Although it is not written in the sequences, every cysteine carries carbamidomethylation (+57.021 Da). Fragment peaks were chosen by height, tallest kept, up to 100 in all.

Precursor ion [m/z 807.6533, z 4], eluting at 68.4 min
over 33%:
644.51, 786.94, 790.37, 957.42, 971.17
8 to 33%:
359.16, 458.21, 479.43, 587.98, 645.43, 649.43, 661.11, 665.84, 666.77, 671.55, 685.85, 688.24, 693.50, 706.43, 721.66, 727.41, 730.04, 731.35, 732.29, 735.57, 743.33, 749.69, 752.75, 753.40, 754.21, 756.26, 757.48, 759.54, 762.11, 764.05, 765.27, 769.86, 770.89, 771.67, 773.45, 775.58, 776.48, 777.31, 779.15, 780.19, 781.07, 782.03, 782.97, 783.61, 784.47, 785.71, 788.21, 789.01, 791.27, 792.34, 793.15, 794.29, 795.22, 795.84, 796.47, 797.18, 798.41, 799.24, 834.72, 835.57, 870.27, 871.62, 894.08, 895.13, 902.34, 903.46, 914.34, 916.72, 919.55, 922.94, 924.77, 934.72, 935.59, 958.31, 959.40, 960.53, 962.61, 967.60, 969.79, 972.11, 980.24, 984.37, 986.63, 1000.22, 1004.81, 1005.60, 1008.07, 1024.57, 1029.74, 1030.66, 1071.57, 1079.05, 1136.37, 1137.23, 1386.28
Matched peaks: 359.16 = y(3)+, 458.21 = y(4)+, 731.35 = y(6)+, 957.42 = y(8)+, 1071.57 = y(9)+, 971.17 = y(17)++, 587.98 = b(10)++, 644.51 = b(11)++, 1029.74 = b(18)++, 1079.05 = b(19)++, 1136.37 = b(20)++, 958.31 = y(8)+ 13C
Candidates, best first:
#1 MQHLNPDPQLIPDQITTDVNPECLVSPR [highly likely, 90%]
Mods: only the fixed ones
Formula: C138H223N39O46S2
Precursor error: +2.8 ppm
Intensity explained: 21%
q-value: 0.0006

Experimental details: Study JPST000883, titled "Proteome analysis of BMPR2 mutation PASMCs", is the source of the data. Taxonomy: Mus musculus. Experimental condition: material: pulmonary artery smooth muscle cells; treatment: hypoxia. Cleavage enzyme: trypsin. These spectra were measured on Orbitrap Fusion ETD. Fragment masses are of low resolution, good to about 0.5 m/z.